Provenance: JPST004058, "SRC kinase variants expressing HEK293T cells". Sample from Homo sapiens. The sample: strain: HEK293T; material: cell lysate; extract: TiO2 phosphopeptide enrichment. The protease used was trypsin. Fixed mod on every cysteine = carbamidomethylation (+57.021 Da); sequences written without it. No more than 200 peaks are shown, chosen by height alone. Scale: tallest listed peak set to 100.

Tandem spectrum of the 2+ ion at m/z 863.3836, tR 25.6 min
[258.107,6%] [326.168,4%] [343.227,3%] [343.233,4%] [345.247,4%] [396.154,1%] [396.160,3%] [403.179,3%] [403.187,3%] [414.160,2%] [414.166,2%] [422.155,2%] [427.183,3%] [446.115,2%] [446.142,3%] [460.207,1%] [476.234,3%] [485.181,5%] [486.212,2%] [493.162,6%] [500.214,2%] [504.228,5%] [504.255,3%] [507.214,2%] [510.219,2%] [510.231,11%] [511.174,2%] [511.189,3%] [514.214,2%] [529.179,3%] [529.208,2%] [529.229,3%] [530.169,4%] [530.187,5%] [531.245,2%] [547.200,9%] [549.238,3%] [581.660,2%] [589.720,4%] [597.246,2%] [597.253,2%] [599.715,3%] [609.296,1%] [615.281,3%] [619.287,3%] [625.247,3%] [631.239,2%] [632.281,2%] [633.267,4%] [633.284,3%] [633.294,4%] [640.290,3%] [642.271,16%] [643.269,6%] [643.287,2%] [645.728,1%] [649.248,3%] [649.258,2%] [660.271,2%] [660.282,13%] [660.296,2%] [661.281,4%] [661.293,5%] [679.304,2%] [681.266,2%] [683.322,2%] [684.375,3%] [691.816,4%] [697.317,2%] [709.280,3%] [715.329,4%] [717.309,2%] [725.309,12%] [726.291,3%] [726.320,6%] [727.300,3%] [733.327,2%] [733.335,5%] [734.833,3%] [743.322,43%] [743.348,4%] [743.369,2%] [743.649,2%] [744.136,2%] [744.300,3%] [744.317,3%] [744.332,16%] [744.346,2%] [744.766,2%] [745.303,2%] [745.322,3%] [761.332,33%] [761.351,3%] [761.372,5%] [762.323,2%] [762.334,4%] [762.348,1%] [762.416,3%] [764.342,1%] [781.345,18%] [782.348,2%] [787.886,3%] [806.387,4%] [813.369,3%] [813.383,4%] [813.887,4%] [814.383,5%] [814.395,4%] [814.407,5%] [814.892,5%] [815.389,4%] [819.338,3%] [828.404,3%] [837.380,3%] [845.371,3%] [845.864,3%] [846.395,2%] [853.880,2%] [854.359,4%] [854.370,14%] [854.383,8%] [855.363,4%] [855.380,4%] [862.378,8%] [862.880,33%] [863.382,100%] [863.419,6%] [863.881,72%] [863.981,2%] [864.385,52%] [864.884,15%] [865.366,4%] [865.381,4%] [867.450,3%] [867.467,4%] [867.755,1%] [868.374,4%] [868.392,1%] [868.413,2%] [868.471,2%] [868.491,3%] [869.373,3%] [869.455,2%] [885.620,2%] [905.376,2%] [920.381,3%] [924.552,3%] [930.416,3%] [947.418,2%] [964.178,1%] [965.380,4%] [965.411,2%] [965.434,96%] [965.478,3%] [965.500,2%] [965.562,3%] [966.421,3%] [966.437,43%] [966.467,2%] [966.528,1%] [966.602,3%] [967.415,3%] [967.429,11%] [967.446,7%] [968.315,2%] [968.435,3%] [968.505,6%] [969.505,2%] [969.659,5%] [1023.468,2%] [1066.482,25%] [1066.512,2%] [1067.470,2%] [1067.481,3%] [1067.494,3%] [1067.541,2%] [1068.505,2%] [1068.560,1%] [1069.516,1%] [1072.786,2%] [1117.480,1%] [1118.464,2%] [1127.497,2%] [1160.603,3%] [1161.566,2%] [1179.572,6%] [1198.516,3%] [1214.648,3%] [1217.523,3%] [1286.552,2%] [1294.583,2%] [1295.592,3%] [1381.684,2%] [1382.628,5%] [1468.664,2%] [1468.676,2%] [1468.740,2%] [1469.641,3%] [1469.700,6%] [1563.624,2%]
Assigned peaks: 343.233 y3 +PVK, 510.231 y4 +S[Phospho], 609.296 y5 +V, 781.345 y7 +GD, 868.374 y8 +S, 965.434 y9 +P, 1066.482 y10 +T, 1179.572 y11 +L, 1294.583 y12 +D, 1468.664 y14 +SS, 734.833 y14^2+, 258.107 b2 +EQ, 547.200 b5 +SSD, 660.282 b6 +L, 761.332 b7 +T, 867.450 y9-98, 947.418 y9-18, 968.505 y10-98, 1161.566 y11-18, 414.160 b4-18, 530.169 b5-17, 642.271 b6-18, 743.322 b7-18, 744.300 b7-17, 1198.516 b12-18, 733.335 a7, 814.383 parent-98^2+, 854.383 parent-18^2+, 863.382 parent^2+, 403.179 int(SSDL), 643.269 b6-18 M+1, 661.281 b6 M+1, 782.348 y7 M+1, 814.892 parent-98^2+ M+1, 815.389 parent-98^2+ M+2, 863.881 parent^2+ M+1, 864.385 parent^2+ M+2, 864.884 parent^2+ M+3, 969.505 y10-98 M+1, 1067.481 y10 M+1, 1295.592 y12 M+1
Call: EQSSDLTPSGDVS[Phospho]PVK - secure, 99%
Mods: phosphorylation on S13
Matched intensity: 52%
Cleavages seen: 10 of 15
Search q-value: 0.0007
Taxon: Homo sapiens